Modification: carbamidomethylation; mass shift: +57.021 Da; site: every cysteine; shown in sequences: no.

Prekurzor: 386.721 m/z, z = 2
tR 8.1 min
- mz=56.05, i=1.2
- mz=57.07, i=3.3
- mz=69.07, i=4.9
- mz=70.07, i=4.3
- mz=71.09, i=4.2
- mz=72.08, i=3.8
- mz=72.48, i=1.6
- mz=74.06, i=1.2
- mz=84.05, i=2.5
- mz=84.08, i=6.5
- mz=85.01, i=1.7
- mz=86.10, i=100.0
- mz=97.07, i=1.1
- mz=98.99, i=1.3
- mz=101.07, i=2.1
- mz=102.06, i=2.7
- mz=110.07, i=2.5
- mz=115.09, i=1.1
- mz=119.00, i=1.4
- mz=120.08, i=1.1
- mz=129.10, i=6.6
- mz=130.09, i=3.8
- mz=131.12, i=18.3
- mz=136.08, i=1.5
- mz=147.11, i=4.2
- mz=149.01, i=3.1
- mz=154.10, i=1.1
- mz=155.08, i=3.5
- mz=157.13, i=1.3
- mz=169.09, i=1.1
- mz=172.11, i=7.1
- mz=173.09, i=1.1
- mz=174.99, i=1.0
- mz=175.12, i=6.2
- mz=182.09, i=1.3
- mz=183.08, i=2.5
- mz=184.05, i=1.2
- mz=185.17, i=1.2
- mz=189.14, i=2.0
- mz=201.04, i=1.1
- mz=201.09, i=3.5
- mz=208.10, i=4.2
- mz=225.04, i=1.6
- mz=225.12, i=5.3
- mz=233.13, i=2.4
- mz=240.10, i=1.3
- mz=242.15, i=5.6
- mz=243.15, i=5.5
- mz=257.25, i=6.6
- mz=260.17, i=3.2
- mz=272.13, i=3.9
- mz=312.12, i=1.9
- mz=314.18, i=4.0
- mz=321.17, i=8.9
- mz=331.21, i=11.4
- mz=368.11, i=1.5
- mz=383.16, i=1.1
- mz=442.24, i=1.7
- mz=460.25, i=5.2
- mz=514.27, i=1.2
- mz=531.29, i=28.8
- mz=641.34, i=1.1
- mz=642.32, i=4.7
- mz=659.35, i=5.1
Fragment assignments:
y1	189.14
y2	260.17
y3	331.21
y4	460.25
y5	531.29
y6	659.35
b2	242.15
y1-17	172.11
y2-17	243.15
y3-17	314.18
y4-18	442.24
y5-17	514.27
y6-18	641.34
y6-17	642.32
y6-18(2+)	321.17
b2-17	225.12
int(AE-28)	173.09
int(AE-18)	183.08
int(AE)	201.09
int(AEA)	272.13
immonium E-18	84.05
immonium L/I	86.10
immonium Q	101.07
immonium E	102.06
Top candidate: IQAEAAR[Methyl] (prob. 90%)
Modifications: methylation on R7
Calculated monoisotopic mass: 771.4239 Da
Bonds covered: 6 of 6
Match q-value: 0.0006
From protein: Putative hydroxylamine oxidoreductase hao (hao_2, A0A2C9CG41)
Protein positions: 526-532
Protein's organism: Kuenenia stuttgartiensis
Measured neutral mass: 771.427 Da

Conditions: Organisms in this study: Candidatus Kuenenia stuttgartensis and Candidatus Brocadia sapporoensis. Sample conditions: material: enrichment culture biomass. The proteins were cleaved with trypsin. Acquired on Q Exactive with HCD.